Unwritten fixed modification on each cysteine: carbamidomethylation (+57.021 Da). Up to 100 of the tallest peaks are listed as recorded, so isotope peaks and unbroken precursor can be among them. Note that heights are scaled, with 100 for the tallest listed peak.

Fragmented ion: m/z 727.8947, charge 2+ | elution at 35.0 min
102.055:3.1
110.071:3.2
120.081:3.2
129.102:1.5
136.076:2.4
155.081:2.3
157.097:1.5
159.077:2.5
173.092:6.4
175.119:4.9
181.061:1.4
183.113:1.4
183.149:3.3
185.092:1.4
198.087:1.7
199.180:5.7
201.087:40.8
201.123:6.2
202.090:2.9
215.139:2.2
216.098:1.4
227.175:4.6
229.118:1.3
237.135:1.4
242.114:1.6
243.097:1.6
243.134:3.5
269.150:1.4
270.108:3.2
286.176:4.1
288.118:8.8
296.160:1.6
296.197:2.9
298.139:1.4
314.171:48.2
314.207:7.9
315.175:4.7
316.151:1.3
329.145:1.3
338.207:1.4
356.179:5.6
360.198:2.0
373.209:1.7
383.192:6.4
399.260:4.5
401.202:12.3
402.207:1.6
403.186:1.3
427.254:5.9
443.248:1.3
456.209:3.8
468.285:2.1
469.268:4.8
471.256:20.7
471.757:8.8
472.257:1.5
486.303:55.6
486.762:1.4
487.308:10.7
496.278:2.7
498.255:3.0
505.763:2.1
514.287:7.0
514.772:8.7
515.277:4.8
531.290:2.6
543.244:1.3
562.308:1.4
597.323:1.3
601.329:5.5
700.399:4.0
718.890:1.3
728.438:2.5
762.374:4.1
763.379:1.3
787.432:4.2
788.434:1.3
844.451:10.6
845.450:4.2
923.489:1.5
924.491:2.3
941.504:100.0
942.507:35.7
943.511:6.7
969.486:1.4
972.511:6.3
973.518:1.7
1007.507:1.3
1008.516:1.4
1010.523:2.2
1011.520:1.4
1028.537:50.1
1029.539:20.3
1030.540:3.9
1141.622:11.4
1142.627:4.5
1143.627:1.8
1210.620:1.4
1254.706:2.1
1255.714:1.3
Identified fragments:
175.12 → y1 +R
486.30 → y4 +PLT
601.33 → y5 +D
700.40 → y6 +V
787.43 → y7 +S
844.45 → y8 +G
941.50 → y9 +P
471.26 → y9^2+
1028.54 → y10 +S
514.77 → y10^2+
1141.62 → y11 +L
1254.71 → y12 +L
201.09 → b2 +AE
314.17 → b3 +L
427.25 → b4 +L
514.29 → b5 +S
969.49 → b10
923.49 → y9-18
1010.52 → y10-18
505.76 → y10-18^2+
562.31 → y11-18^2+
296.16 → b3-18
496.28 → b5-18
173.09 → a2
286.18 → a3
399.26 → a4
718.89 → precursor-18^2+
155.08 → int PG
157.10 → int SP-28
183.11 → int LS-18
185.09 → int SP
199.18 → int LL-28
201.12 → int LS
215.14 → int LT
227.18 → int LL
242.11 → int SPG
243.13 → int EL
296.20 → int LLS-18
314.21 → int LLS
329.15 → int SPGS
443.25 → int ELLS
456.21 → int PGSVD
102.06 → imm(E)
202.09 → b2 isotope
315.18 → b3 isotope
471.76 → y9^2+ isotope
472.26 → y9^2+ 2nd isotope
487.31 → y4 isotope
515.28 → y10^2+ isotope
788.43 → y7 isotope
845.45 → y8 isotope
942.51 → y9 isotope
943.51 → y9 2nd isotope
1011.52 → y10-18 isotope
1029.54 → y10 isotope
1030.54 → y10 2nd isotope
1142.63 → y11 isotope
1143.63 → y11 2nd isotope
1255.71 → y12 isotope
Peptide call: AELLSPGSVDPLTR
Assignment confidence: 0.99
Theoretical neutral mass: 1453.7777 Da
Error: -1.9 ppm
Intensity explained: 84%
Protein match: Serpin B6 (SERPINB6, P35237)
Location: 147-160
Residues whose order the peaks leave open: A1-E2, P11-T13

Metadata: Species of origin: Homo sapiens. Experimental condition: run type: fraction series; strain: Hep3B; material: cells; health: hepatocellular carcinoma; method: Q Exactive, data-dependent LC-MS/MS; fraction: fraction 4. Method used for fragmentation: HCD.